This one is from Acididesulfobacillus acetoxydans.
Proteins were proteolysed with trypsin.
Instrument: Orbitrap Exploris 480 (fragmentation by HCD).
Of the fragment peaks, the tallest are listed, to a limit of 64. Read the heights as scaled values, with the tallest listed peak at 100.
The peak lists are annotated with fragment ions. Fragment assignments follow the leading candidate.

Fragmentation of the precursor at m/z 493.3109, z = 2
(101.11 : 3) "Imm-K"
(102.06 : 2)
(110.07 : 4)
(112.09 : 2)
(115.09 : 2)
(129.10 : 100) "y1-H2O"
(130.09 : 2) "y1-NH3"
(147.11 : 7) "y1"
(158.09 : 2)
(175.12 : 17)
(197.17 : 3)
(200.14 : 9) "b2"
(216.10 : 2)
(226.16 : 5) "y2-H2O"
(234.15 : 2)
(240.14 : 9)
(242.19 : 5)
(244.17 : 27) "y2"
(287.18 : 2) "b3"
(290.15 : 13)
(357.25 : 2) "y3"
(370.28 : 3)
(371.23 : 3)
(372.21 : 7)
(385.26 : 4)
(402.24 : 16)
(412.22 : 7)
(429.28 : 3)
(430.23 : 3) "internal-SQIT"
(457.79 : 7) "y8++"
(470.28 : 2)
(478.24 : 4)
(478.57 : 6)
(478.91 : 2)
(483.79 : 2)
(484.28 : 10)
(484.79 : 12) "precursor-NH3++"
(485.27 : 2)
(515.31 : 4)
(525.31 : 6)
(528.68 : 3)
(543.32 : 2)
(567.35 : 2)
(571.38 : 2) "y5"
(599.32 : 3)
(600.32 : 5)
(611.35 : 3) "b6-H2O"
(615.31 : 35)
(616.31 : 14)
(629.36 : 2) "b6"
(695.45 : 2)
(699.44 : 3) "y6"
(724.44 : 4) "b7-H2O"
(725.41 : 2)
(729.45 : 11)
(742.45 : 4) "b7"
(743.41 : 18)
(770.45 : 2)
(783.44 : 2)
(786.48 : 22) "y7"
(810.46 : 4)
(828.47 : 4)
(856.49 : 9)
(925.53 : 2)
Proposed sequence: AKSQITIPK
Confidence: almost certain
Calculated mass: 984.5968 Da | Share of listed intensity explained: 45% | Source protein: Transcriptional regulator, AbrB (DEACI_2905, A0A8S0XCE1) | Protein positions: 7-15 | Organism: Acididesulfobacillus acetoxydans | Residues whose order the peaks leave open: I5-T6